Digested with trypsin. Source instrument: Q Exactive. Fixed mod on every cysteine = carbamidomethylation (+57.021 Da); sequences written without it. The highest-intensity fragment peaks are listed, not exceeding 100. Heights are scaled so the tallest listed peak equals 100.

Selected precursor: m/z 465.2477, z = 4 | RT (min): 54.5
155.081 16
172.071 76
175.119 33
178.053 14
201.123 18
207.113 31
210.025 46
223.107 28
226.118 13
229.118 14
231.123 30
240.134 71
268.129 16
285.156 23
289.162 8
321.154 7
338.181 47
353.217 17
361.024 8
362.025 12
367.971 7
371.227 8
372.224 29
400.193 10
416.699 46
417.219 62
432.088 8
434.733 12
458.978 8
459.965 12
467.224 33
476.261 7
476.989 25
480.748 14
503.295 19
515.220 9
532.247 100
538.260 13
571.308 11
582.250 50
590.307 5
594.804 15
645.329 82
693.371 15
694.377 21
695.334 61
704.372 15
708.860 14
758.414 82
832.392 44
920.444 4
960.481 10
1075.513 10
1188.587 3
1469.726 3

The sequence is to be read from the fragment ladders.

The neutral mass of the precursor (m/z 465.2477, 4+) is 1856.962 Da.

y series | from C-terminus | start H2O + H+ (19.018):
y1 175.119: +156.101 = R
y2 338.181: +163.062 = Y
y3 467.224: +129.043 = E
y4 582.250: +115.026 = D
y5 695.334: +113.084 = L/I
y6 832.392: +137.058 = H
y7 960.481: +128.089 = K
y8 1075.513: +115.032 = D
y9 1188.587: +113.074 = L/I
Gap between the last y ion and the whole peptide (MH+): 669.38 = an unassigned stretch

Sequence with mass gaps: {669.38}LDKHLDEYR. L stands for leucine or isoleucine, which have the same mass.

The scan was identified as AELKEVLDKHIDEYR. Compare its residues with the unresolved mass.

Gap 669.38 -> AELKEV (669.370)
Total: 1856.963 Da calculated, 1856.962 Da from the precursor.

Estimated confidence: high
Assignments: 695.334 is y5 | 582.250 is y4 | 338.181 is y2 | 416.699 is y6^2 | 832.392 is y6 | 467.224 is y3 | 175.119 is y1 | 353.217 is int ELK-18 | 594.804 is y9^2 | 708.860 is y11^2 | 480.748 is y7^2 | 538.260 is y8^2 | 571.308 is b5 | 1075.513 is y8 | 960.481 is y7 | 371.227 is int ELK | 321.154 is y2-17 | 1188.587 is y9